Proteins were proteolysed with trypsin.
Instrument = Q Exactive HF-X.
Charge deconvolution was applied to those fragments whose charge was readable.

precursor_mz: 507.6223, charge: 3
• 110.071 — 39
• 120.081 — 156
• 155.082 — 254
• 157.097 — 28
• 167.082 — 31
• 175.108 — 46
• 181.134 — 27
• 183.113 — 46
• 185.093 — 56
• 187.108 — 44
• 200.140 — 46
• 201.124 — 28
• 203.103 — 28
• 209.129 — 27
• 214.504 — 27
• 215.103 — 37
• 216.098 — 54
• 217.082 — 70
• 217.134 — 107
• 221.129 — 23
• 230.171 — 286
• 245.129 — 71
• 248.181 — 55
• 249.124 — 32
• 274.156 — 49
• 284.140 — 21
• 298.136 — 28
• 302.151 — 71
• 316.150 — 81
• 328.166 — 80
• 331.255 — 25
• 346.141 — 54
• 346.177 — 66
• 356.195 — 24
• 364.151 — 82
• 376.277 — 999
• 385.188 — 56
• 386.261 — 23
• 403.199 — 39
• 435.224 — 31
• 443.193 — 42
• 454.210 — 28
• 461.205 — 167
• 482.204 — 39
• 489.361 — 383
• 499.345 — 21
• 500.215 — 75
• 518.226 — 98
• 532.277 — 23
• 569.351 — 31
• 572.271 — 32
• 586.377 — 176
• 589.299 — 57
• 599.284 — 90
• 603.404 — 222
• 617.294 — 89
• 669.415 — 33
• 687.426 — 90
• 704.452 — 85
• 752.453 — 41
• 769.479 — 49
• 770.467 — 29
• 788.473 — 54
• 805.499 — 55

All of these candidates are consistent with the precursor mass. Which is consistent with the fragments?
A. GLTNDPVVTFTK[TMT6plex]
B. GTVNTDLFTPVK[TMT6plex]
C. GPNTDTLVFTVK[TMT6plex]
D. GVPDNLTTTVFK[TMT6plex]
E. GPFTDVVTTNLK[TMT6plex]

The peptide is GPFTDVVTTNLK[TMT6plex] (E). Per candidate, the matched b and y ions number 1 for A, 1 for B, 2 for C, 2 for D and 10 for E.

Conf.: confident
Assignments: 376.277 y1, 489.361 y2, 230.171 whole tag, 155.082 b2, 603.404 y3, 586.377 y3-NH3, 461.205 int(PFTD), 120.081 immonium F, 217.134 int(PF-CO), 518.226 b5, 687.426 y4-NH3, 599.284 b6-H2O, 617.294 b6, 704.452 y4, 364.151 int(FTD), 316.150 int(TDV), 328.166 int(PFT-H2O), 500.215 b5-H2O, 245.129 int(PF), 302.151 b3, 217.082 int(TD), 346.177 int(PFT), 589.299 a6, 185.093 int(TT-H2O), 385.188 b4-H2O, 805.499 y5, 216.098 int(TN), 788.473 y5-NH3, 346.141 int(FTD-H2O), 274.156 a3, 175.108 int(TT-CO), 183.113 int(VT-H2O), 187.108 int(DV-CO), 403.199 b4, 215.103 int(DV), 249.124 int(FT), 203.103 int(TT), 201.124 int(VT), 221.129 int(FT-CO), 284.140 b3-H2O